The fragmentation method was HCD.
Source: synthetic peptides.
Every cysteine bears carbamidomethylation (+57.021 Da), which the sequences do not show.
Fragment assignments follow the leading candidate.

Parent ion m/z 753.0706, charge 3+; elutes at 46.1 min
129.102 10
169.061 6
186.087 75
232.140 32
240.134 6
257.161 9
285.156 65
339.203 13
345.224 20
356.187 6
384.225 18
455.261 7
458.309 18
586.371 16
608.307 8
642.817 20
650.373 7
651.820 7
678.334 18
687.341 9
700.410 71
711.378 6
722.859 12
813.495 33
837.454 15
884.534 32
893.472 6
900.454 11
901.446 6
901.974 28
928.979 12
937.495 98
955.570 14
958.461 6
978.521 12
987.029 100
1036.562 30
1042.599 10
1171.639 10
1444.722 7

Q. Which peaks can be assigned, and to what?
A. y2 = 232.14 | y3 = 345.22 | y4 = 458.31 | y5 = 586.37 | y6 = 700.41 | y7 = 813.50 | y8 = 884.53 | y9 = 955.57 | y10 = 1042.60 | y11 = 1171.64 | y12++ = 650.37 | y15++ = 837.45 | y16++ = 901.97 | y17++ = 937.50 | y18++ = 987.03 | y19++ = 1036.56 | b2 = 186.09 | b3 = 285.16 | b4 = 384.23 | b5 = 455.26 | b9 = 958.46 | b11++ = 608.31 | b12++ = 651.82 | b13++ = 687.34 | b14 = 1444.72 | b14++ = 722.86 | b17++ = 900.45 | y17-NH3++ = 928.98 | y18-NH3++ = 978.52 | b2-NH3 = 169.06 | b12-H2O++ = 642.82 | b13-H2O++ = 678.33 | a3 = 257.16

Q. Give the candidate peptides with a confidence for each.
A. ANVVAECTLKESAAINQILGR
Probability: 99%
Close rivals: nothing close

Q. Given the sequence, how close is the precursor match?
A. Calculated m/z: 753.0705; error: +0.2 ppm.